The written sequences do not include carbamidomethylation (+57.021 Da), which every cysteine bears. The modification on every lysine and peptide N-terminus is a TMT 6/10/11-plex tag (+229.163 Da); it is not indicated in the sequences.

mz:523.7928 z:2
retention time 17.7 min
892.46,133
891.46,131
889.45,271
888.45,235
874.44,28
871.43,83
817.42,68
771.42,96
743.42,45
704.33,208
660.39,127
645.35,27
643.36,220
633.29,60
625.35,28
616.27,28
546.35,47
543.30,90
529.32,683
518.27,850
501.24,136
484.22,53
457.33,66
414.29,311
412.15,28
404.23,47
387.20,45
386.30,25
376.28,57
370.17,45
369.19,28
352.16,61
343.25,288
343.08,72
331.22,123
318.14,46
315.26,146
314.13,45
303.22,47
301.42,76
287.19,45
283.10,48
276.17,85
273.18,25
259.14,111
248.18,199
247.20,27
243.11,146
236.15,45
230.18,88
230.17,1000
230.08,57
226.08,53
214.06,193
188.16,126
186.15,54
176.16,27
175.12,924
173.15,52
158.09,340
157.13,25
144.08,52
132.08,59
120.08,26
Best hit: LADNQTR (prob. 0.99)
Modified residues: only the fixed ones
Chemical formula: C40[13C]4H76N13[15N]O15
Monoisotopic mass: 1045.5719 Da
Intensity explained: 65%
Organism: Mus musculus
Neutral mass: 1045.571 Da
Stretches of unproven order: none
Annotated peaks:
whole tag: 230.17
y1: 175.12
y4: 518.27
b3: 529.32
y1-NH3: 158.09
b2: 414.29
b1: 343.25
b4: 643.36
y6: 704.33
internal-NQ: 243.11
a1: 315.26
y4-NH3: 501.24
y2-NH3: 259.14
b5: 771.42
y2: 276.17
y5: 633.29
internal-DN: 230.08
y3: 404.23
a5: 743.42
y3-NH3: 387.20
y5-NH3: 616.27
b4-H2O: 625.35
a2: 386.30

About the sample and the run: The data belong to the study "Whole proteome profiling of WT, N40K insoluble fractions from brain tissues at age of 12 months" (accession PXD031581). This one is from Mus musculus. Recorded for this sample: run type: fraction series; material: hippocampus; time: 12 months of age; extract: RIPA-insoluble fraction (8 M urea, 2% SDS); tmt mix: wild type and N40K transgenic; fraction: 33. Protein digestion was performed with trypsin. Spectra from Q Exactive HF, fragmentation method HCD.